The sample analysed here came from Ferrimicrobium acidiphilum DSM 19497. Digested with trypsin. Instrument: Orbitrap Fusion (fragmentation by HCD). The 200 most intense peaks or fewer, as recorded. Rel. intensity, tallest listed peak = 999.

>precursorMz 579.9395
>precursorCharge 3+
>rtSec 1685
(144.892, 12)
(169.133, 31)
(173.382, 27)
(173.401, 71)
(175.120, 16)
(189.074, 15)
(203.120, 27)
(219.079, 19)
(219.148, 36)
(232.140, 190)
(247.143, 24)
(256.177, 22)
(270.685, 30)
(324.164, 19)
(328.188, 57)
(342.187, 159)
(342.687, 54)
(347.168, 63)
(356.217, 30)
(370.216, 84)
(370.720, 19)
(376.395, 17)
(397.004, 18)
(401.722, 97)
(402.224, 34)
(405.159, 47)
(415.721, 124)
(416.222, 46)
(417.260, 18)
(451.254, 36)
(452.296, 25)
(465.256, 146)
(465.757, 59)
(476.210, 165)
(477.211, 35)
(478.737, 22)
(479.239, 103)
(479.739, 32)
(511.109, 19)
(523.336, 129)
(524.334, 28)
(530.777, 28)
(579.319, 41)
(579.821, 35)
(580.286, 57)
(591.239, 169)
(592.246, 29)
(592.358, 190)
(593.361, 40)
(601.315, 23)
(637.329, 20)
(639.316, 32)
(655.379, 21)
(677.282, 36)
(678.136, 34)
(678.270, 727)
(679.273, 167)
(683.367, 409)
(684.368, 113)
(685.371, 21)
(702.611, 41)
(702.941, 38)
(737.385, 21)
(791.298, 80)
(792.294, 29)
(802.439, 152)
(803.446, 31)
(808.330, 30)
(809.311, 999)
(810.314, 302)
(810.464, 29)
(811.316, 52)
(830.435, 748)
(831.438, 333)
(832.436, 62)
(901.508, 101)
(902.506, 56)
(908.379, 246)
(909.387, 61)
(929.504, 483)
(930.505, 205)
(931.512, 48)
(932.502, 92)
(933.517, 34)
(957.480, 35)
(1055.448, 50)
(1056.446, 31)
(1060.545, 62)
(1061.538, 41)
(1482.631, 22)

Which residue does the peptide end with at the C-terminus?
Arginine, symbol R.

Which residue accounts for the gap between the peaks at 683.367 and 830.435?
The residue mass of phenylalanine (F) is 147.068, which matches the gap of 147.068.

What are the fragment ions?
y1	175.120
MS internal	219.079
FV-CO internal	219.148
y2	232.140
FV internal	247.143
b2	256.177
b6 2+	342.187
b6 2+ isotope	342.687
y3	347.168
y7 2+	405.159
b7 2+	415.721
b7 2+ isotope	416.222
b4	452.296
b8 2+	465.256
b8 2+ isotope	465.757
y4	476.210
y4 isotope	477.211
b5	523.336
b5 isotope	524.334
b9 2+	530.777
y5	591.239
y5 isotope	592.246
y6	678.270
y6 isotope	679.273
b6	683.367
b6 isotope	684.368
b6 2nd isotope	685.371
y7-H2O	791.298
y7-H2O isotope	792.294
a7	802.439
a7 isotope	803.446
y7	809.311
y7 isotope	810.314
y7 2nd isotope	811.316
b7	830.435
b7 isotope	831.438
b7 2nd isotope	832.436
a8	901.508
a8 isotope	902.506
y8	908.379
y8 isotope	909.387
b8	929.504
b8 isotope	930.505
b8 2nd isotope	931.512
y9	1055.448
y9 isotope	1056.446
b9	1060.545
y13	1482.631

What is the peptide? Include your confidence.
VRPVAC[+57.0215]FVMSDEN[+0.9840]GR
Match confidence: 0.99

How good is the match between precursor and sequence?
Using the theoretical m/z of 579.9398, one obtains an error of -0.4 ppm.